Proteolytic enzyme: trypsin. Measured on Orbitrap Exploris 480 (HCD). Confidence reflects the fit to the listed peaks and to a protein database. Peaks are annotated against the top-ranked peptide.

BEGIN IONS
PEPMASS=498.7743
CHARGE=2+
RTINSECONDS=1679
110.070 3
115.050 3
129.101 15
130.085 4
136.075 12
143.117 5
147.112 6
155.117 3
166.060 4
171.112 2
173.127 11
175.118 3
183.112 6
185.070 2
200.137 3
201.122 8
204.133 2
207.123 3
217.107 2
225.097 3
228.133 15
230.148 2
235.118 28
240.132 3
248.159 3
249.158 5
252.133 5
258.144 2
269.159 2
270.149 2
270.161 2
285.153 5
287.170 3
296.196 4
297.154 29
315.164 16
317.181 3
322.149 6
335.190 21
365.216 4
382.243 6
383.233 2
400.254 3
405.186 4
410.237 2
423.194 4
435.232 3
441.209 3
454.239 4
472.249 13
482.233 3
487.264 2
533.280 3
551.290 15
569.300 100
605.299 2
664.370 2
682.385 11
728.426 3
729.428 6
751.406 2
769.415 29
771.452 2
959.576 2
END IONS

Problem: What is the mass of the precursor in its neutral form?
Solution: In daltons, 995.534, from (m/z − 1.00728) × 2.

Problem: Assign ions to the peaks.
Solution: y1 +K at 147.112, y2 +T at 248.159, y3 +S at 335.190, y4 +H at 472.249, y5 +P at 569.300, y5 2+ at 285.153, y6 +I at 682.385, y7 +S at 769.415, b2 +GG at 115.050, b3 +L at 228.133, b4 +S at 315.164, y1-H2O at 129.101, y1-NH3 at 130.085, y2-H2O at 230.148, y3-H2O at 317.181, y4-H2O at 454.239, y5-H2O at 551.290, y6-H2O at 664.370, y7-H2O at 751.406, b4-H2O at 297.154, b5-H2O at 410.237, a3 at 200.137, a4 at 287.170, internal-GL-CO at 143.117, internal-GL at 171.112, internal-LS-CO at 173.127, internal-LS-H2O at 183.112, internal-LS at 201.122, internal-PH-CO at 207.123, internal-HS at 225.097, internal-PH at 235.118, internal-GLS-H2O at 240.132, internal-GLS at 258.144, internal-PHS at 322.149, internal-PHST at 423.194, internal-SIPH at 435.232, imm H at 110.070

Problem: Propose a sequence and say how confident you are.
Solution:
  GGLSIPHSTK (confidence 0.99)

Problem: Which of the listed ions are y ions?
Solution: y1, y2, y3, y4, y5, y6 and y7.

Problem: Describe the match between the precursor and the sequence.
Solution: The expected m/z is 498.7773, making the error -6.0 ppm.